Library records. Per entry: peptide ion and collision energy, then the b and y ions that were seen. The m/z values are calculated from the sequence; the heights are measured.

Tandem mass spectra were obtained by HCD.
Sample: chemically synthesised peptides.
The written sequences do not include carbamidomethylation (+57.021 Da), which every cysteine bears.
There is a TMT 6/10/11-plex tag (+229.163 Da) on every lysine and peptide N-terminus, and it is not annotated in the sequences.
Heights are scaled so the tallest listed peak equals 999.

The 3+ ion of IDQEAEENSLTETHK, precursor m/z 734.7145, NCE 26
257.171 (333) [y2^2+]; 307.695 (333) [y3^2+]; 376.276 (666) [y1]; 422.740 (666) [y5^2+]; 458.281 (166) [b2]; 479.282 (166) [y6^2+]
513.335 (999) [y2]; 579.819 (166) [y8^2+]; 614.382 (500) [y3]; 644.341 (166) [y9^2+]; 715.382 (333) [b4]; 743.425 (666) [y4]
786.419 (333) [b5]; 844.473 (833) [y5]; 913.934 (166) [b14^2+]; 915.462 (500) [b6]; 957.557 (166) [y6]; 1044.505 (333) [b7]
1158.548 (166) [b8]; 1245.580 (333) [b9]; 1358.664 (166) [b10]

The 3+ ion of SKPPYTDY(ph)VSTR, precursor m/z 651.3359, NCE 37
175.119 (609) [y1]; 276.167 (170) [y2]; 317.202 (210) [b1]; 337.734 (709) [b2^2+]; 363.199 (110) [y3]; 386.260 (160) [b3^2+]
462.267 (50) [y4]; 516.318 (420) [b5^2+]; 566.842 (100) [b6^2+]; 591.247 (60) [y9^2+]; 624.355 (999) [b7^2+]; 639.774 (120) [y10^2+]
674.460 (210) [b2]; 705.297 (330) [y5]; 745.870 (370) [b8^2+]; 795.404 (100) [b9^2+]; 818.403 (80) [y11^2+]; 820.324 (90) [y6]
838.920 (50) [b10^2+]; 889.444 (220) [b11^2+]; 921.371 (140) [y7]; 1084.435 (70) [y8]; 1181.487 (120) [y9]; 1278.540 (280) [y10]

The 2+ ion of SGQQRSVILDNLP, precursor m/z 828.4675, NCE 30
116.071 (50) [y1]; 229.155 (40) [y2]; 317.202 (20) [b1]; 486.775 (30) [b7^2+]; 502.282 (10) [b3]; 543.317 (60) [b8^2+]
599.859 (60) [b9^2+]; 657.372 (699) [b10^2+]; 714.394 (959) [b11^2+]; 770.936 (999) [b12^2+]; 972.542 (10) [b7]; 1085.626 (20) [b8]
1198.711 (20) [b9]; 1313.737 (30) [b10]; 1427.780 (40) [b11]; 1540.865 (10) [b12]

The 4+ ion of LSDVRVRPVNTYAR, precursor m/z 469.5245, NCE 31
175.119 (20) [y1]; 343.254 (10) [b1]; 409.219 (10) [y3]; 444.262 (999) [y11^3+]; 510.267 (10) [y4]; 538.304 (30) [y9^2+]
545.313 (420) [b3]; 624.310 (20) [y5]

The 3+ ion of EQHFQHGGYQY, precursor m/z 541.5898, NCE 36
182.081 (340) [y1]; 312.669 (130) [b3^2+]; 359.213 (110) [b1]; 386.203 (90) [b4^2+]; 450.232 (260) [b5^2+]; 487.271 (290) [b2]
518.762 (240) [b6^2+]; 547.272 (470) [b7^2+]; 575.783 (999) [b8^2+]; 624.330 (400) [b3]; 657.315 (160) [b9^2+]; 721.344 (70) [b10^2+]
771.399 (350) [b4]; 899.457 (559) [b5]; 1036.516 (10) [b6]

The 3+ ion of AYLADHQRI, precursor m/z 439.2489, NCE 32
132.102 (10) [y1]; 277.164 (400) [y4^2+]; 288.203 (70) [y2]; 301.207 (280) [b1]; 334.677 (110) [y5^2+]; 370.196 (80) [y6^2+]
416.262 (420) [y3]; 426.738 (20) [y7^2+]; 450.742 (60) [b6^2+]; 464.271 (999) [b2]; 508.270 (20) [y8^2+]; 514.772 (20) [b7^2+]
553.320 (390) [y4]; 577.355 (519) [b3]; 592.822 (10) [b8^2+]; 648.392 (130) [b4]; 668.347 (230) [y5]; 739.385 (170) [y6]
763.419 (300) [b5]; 852.469 (20) [y7]

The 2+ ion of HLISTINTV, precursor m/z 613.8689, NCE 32
110.071 (88) [immonium H]; 118.086 (59) [y1]; 219.134 (617) [y2]; 333.177 (147) [y3]; 340.718 (220) [b4^2+]; 367.229 (338) [b1]
391.242 (441) [b5^2+]; 447.784 (132) [b6^2+]; 480.313 (661) [b2]; 504.806 (485) [b7^2+]; 555.329 (279) [b8^2+]; 593.397 (999) [b3]
680.429 (411) [b4]; 781.477 (984) [b5]; 894.561 (617) [b6]; 1008.604 (397) [b7]; 1109.652 (15) [b8]

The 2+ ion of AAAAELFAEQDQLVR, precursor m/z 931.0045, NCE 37
175.119 (599) [y1]; 274.187 (90) [y2]; 301.207 (849) [b1]; 372.244 (769) [b2]; 387.271 (90) [y3]; 443.282 (589) [b3]
514.319 (350) [b4]; 515.330 (999) [y4]; 630.357 (50) [y5]; 643.361 (529) [b5]; 674.349 (10) [y11^2+]; 756.445 (340) [b6]
758.416 (140) [y6]; 887.458 (40) [y7]; 903.514 (200) [b7]; 958.495 (90) [y8]; 974.551 (110) [b8]; 1103.593 (70) [b9]
1105.564 (90) [y9]; 1218.648 (50) [y10]; 1346.679 (10) [b11]; 1347.690 (20) [y11]